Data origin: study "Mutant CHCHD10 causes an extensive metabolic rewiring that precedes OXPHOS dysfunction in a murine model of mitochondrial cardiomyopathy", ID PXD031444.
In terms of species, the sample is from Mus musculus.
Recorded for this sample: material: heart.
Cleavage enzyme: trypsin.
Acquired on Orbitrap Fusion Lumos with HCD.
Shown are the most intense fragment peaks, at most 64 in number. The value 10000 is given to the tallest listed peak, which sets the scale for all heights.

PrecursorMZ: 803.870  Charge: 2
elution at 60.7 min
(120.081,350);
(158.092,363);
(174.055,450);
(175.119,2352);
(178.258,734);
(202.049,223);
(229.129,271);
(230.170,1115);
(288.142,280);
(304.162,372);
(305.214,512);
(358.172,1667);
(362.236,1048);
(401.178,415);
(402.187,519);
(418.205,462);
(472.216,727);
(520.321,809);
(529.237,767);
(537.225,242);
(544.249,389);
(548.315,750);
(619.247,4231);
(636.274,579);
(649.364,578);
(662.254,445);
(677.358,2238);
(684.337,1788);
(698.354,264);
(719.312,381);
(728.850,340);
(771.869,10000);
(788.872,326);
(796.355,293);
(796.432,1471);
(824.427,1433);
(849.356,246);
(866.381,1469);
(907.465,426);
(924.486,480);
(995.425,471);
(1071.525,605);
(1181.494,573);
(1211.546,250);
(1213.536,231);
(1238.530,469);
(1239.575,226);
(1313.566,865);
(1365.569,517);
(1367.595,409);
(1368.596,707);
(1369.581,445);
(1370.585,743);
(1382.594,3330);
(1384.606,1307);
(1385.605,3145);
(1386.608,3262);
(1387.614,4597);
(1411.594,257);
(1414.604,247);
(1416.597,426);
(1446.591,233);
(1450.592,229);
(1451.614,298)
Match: [+304.2071]-GWEFM[+15.9949]W[+31.9898]NER - 0.90
Molecular formula: C66[13C]7H100N16[15N]2O21S
Theoretical neutral mass: 1605.7207 Da
Bonds covered: 8 of 8
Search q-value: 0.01
Precursor neutral mass: 1605.725 Da
Ions assigned:
imm(F): 120.081
y1-NH3: 158.092
y1: 175.119
y2: 304.162
tag ion: 305.214
b1: 362.236
y3-NH3: 401.178
y3: 418.205
a2: 520.321
b2: 548.315
y4-NH3: 619.247
y4: 636.274
a3: 649.364
b3: 677.358
y5-CH4SO: 719.312
parent-CH4SO 2+: 771.869
a4: 796.432
b4: 824.427
y6-CH4SO: 866.381
b5-CH4SO: 907.465
y7-CH4SO: 995.425
y8-CH4SO: 1181.494
b7-CH4SO: 1239.575
b8-H2O: 1414.604